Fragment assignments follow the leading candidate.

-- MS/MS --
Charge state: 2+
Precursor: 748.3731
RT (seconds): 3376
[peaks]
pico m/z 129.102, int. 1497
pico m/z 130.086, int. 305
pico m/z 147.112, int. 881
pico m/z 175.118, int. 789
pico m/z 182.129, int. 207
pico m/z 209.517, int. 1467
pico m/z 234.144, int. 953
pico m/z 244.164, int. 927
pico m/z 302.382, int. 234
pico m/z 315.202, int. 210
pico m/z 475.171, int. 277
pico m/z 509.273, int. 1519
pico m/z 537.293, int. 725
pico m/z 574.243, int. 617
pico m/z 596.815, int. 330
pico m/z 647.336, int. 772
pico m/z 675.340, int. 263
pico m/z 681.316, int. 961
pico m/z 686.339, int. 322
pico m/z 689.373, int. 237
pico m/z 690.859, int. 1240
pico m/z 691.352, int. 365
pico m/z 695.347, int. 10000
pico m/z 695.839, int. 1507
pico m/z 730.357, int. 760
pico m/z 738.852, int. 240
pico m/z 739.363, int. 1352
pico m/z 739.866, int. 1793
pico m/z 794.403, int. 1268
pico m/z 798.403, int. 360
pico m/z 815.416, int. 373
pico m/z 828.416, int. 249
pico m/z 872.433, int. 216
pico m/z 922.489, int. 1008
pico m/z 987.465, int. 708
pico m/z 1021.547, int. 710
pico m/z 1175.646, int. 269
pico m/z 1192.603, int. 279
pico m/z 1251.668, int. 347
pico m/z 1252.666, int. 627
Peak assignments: {"147.112": "y1 +K", "234.144": "y2 +S", "509.273": "y5 +FGA", "681.316": "y7 +GD", "794.403": "y8 +L", "922.489": "y9 +K", "1021.547": "y10 +V", "1192.603": "y12 +GN", "596.815": "y12²⁺", "647.336": "y13²⁺ +T", "690.859": "y14²⁺ +S", "475.171": "b5", "574.243": "b6 +V", "815.416": "b8 +KL", "872.433": "b9 +G", "987.465": "b10 +D", "129.102": "y1-H2O", "130.086": "y1-NH3", "798.403": "b8-NH3", "739.363": "parent-H2O²⁺", "739.866": "parent-NH3²⁺"}
Best hit: DSTGNVKLGDFGASK
Chance of being right: 0.99
Other contenders: none in contention
Mods: none
Chemical formula: C63H102N18O24
Mass error: +0.1 ppm
Bond coverage: 11 of 14
Source protein: Mitogen-activated protein kinase kinase kinase 2 (MAP3K2, Q9Y2U5)

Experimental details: The sample analysed here came from Homo sapiens. Sample conditions: material: cultured breast cancer cells. Proteins were subjected to digestion with trypsin. The data were collected using HCD fragmentation.